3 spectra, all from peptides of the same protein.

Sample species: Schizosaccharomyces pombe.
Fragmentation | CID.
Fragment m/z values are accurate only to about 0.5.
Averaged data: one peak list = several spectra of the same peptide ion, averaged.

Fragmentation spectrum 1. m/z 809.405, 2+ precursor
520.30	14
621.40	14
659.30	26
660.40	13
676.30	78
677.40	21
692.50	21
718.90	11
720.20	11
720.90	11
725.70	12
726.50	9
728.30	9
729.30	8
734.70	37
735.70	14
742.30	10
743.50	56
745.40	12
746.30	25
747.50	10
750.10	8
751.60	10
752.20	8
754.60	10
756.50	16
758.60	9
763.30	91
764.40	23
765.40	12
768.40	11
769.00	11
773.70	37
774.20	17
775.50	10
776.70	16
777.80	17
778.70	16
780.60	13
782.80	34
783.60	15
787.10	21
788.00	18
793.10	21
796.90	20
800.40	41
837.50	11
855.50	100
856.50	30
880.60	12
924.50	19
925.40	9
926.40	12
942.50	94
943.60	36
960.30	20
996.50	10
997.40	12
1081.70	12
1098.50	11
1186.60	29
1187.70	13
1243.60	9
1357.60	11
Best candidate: LGIHVTAYSPFGNQN, 0.99
Peak labels: 676.30 y6, 763.30 y7, 926.40 y8, 997.40 y9, 1098.50 y10, 520.30 b5, 621.40 b6, 692.50 b7, 855.50 b8, 942.50 b9, 1186.60 b11, 1243.60 b12, 1357.60 b13, 743.50 b14^2, 746.30 y7-NH3, 837.50 b8-H2O, 924.50 b9-H2O, 800.40 precursor-H2O^2, 677.40 y6 iso1, 764.40 y7 iso1, 856.50 b8 iso1, 925.40 b9-H2O iso1, 943.60 b9 iso1, 1187.70 b11 iso1

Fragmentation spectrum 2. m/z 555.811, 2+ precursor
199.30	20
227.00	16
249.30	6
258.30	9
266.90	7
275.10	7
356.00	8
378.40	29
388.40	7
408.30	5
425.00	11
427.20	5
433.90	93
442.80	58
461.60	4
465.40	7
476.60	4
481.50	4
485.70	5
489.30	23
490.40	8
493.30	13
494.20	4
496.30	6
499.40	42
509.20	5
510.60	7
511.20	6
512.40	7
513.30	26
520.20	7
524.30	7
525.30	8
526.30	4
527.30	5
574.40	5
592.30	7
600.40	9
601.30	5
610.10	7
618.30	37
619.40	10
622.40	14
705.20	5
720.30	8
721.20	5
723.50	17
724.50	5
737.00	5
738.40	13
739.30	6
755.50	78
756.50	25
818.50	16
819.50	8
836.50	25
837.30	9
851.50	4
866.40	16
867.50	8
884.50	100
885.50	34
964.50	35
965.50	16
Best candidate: LIEHETIQK, 0.99
Peak labels: 275.10 y2, 388.40 y3, 489.30 y4, 618.30 y5, 755.50 y6, 378.40 y6^2, 884.50 y7, 442.80 y7^2, 499.40 y8^2, 493.30 b4, 622.40 b5, 723.50 b6, 836.50 b7, 964.50 b8, 600.40 y5-H2O, 738.40 y6-NH3, 866.40 y7-H2O, 433.90 y7-H2O^2, 818.50 b7-H2O, 199.30 a2, 490.40 y4 iso1, 494.20 b4 iso1, 619.40 y5 iso1, 724.50 b6 iso1, 739.30 y6-NH3 iso1, 756.50 y6 iso1, 819.50 b7-H2O iso1, 885.50 y7 iso1, 965.50 b8 iso1

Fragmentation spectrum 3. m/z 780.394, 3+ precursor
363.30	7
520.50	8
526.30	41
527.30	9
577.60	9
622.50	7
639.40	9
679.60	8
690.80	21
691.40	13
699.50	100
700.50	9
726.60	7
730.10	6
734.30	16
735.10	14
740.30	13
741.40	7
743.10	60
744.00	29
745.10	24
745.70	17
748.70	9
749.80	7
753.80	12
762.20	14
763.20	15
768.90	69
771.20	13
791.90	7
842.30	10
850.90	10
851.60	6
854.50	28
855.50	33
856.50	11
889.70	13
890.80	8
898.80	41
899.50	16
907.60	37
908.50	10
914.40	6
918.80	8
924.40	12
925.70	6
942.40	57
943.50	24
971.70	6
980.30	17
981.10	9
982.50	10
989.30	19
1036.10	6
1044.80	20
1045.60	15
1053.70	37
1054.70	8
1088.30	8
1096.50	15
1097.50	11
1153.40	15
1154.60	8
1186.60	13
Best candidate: LGIHVTAYSPFGNQNTIYESK, 0.99
Peak labels: 363.30 y3, 526.30 y4, 639.40 y5, 740.30 y6, 854.50 y7, 982.50 y8, 1096.50 y9, 1153.40 y10, 577.60 y10^2, 699.50 y12^2, 743.10 y13^2, 855.50 b8, 942.40 b9, 1186.60 b11, 679.60 b13^2, 907.60 b17^2, 989.30 b18^2, 1053.70 b19^2, 924.40 b9-H2O, 520.50 b10^2 or b5, 850.90 b16^2 or y15-H2O^2, 527.30 y4 iso1, 741.40 y6 iso1, 856.50 b8 iso1, 943.50 b9 iso1, 1097.50 y9 iso1, 1154.60 y10 iso1

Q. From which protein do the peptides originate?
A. Uncharacterized oxidoreductase C26F1.07 (SPAC26F1.07, Q10494).

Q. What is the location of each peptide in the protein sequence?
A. LGIHVTAYSPFGNQN (208-222), LGIHVTAYSPFGNQNTIYESK (208-228), LIEHETIQK (232-240).

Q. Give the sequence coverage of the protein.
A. Of 321 residues, they cover 30 (9%).